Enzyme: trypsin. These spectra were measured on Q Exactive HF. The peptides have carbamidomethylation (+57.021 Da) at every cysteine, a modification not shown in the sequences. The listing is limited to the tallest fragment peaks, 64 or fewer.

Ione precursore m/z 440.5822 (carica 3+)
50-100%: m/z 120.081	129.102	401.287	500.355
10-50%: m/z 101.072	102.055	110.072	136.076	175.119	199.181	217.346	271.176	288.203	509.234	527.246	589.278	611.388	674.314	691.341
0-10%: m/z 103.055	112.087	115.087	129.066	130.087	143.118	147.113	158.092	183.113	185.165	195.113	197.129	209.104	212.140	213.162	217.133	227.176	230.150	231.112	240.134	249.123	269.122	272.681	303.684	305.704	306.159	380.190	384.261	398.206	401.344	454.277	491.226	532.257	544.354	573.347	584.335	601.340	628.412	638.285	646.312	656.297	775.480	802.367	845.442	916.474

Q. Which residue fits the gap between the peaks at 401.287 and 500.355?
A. The gap equals 99.068 and corresponds to valine (V), which has a residue mass of 99.068.

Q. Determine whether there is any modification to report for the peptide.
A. No, there is none to report.

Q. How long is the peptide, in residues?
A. Residues: 11.

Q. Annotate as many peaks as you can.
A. y1 +R 175.119; y2 +L 288.203; y3 +L 401.287; y4 +V 500.355; y5 +Q 628.412; y6 +F 775.480; y1-NH3 158.092; y2-NH3 271.176; y3-NH3 384.261; y5-NH3 611.388; b4-H2O 398.206; b5-H2O 527.246; b6-H2O 674.314; b7-H2O 802.367; a1 102.055; int(VL-CO) 185.165; int(LL-CO) 199.181; int(TK-H2O) 212.140; int(VL) 213.162; int(LL) 227.176; int(TK) 230.150; immonium Q 101.072; immonium R-NH3 112.087; immonium F 120.081

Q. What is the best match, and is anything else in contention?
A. EGTKEFQVLLR (very high)

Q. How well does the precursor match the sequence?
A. Referenced to the computed m/z of 440.5821, the error is +0.2 ppm.